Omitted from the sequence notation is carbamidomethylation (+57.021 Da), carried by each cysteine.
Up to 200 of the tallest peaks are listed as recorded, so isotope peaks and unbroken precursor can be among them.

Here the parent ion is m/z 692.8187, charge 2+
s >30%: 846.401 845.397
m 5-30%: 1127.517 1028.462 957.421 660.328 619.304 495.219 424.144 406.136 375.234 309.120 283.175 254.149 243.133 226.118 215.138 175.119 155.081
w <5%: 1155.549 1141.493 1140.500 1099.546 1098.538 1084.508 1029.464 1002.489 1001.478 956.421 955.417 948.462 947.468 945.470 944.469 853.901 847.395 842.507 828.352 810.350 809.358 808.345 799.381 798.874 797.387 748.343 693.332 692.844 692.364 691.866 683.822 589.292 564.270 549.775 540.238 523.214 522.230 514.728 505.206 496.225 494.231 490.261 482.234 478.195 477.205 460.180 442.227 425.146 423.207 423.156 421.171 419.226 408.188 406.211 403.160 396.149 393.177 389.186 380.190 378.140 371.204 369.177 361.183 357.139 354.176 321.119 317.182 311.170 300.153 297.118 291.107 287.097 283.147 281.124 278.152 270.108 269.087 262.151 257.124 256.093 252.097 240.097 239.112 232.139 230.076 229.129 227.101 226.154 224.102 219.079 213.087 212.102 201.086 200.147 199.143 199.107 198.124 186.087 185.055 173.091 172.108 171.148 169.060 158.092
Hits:
- DNGPGVPEEDLSR: 0.99
Modifications: none
Share of listed intensity explained: 50%
Protein: histidine kinase (SPO1623, Q5LSZ1)
Residues: 390-402
Observed mass: 1383.623 Da
Matched peaks:
y7: 845.397
y7 iso1: 846.401
internal-GP: 155.081
b5-NH3: 424.144
y3: 375.234
y1: 175.119
y5: 619.304
internal-PGV: 254.149
internal-GPG: 212.102
y4: 490.261
y10: 1098.538
y10 iso1: 1099.546
b6-NH3: 523.214
internal-GPGV: 311.170
y9: 1001.478
y9 iso1: 1002.489
b2: 230.076
y7(2+): 423.207
y8: 944.469
y10(2+): 549.775
b6-H2O: 522.230
y8 iso1: 945.470
internal-PE: 227.101
b5-H2O: 423.156
b6: 540.238
parent-H2O(2+): 683.822
b5-NH3 iso1: 425.146
y6: 748.343
y11: 1155.549
y1-NH3: 158.092
y2: 262.151
b3: 287.097
b3-H2O: 269.087
internal-PE-CO: 199.107
Another precursor seems to contribute: LEGQFDESAQMK (2+, m/z 691.81): b2 243.133, y2 278.152, b3 300.153, y3 406.211, y7 808.345, y8 955.417, y10 1140.500

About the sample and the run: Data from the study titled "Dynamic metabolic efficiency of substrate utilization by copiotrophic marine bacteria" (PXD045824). Species listed for the study: Alteromonas macleodii and Ruegeria pomeroyi DSS-3. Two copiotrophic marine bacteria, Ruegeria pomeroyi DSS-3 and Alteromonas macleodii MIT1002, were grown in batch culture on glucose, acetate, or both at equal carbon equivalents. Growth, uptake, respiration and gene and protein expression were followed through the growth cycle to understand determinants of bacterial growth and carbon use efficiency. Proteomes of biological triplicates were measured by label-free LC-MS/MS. Recorded for this sample: strain: DSS-3; material: cells; medium: acetate. The digest was prepared with trypsin. Acquisition instrument: Orbitrap Fusion.